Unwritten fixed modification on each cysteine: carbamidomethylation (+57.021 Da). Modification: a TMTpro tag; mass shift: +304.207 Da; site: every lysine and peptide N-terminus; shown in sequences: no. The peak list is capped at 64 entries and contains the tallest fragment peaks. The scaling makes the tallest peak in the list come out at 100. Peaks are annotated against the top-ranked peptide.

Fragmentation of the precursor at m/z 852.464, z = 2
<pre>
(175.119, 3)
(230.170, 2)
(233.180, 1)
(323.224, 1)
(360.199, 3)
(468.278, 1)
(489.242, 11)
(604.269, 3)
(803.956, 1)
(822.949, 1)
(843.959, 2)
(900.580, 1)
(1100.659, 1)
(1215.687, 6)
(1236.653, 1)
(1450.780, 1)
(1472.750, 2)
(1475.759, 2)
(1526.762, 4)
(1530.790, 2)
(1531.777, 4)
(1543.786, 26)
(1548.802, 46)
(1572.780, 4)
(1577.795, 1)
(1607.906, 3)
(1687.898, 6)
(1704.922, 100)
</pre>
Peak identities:
175.12 → y1
360.20 → y3
489.24 → y4
604.27 → y5
1236.65 → y8
468.28 → b1
900.58 → b2
1100.66 → b4
1215.69 → b5
Ranked matches:
1. YKAEDEANR [good]
Chemical formula: C61[13C]14H120N16[15N]4O24
Intensity explained: 13%
Bonds covered: 6 of 8
Protein: Heat shock-related 70 kDa protein 2 (HSPA2, A0A9F2WGJ4)
Species: Python bivittatus
Measured neutral mass: 1702.913 Da

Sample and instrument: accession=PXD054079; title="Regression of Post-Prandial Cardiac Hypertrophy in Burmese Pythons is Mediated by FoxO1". In terms of species, the sample is from Python bivittatus. Recorded for this sample: material: heart ventricle tissue; mixed: pooled feeding timepoints (TMT multiplex). The proteins were cleaved with trypsin. MS used: Q Exactive HF-X. Note that fragments of known charge are reported as if singly charged.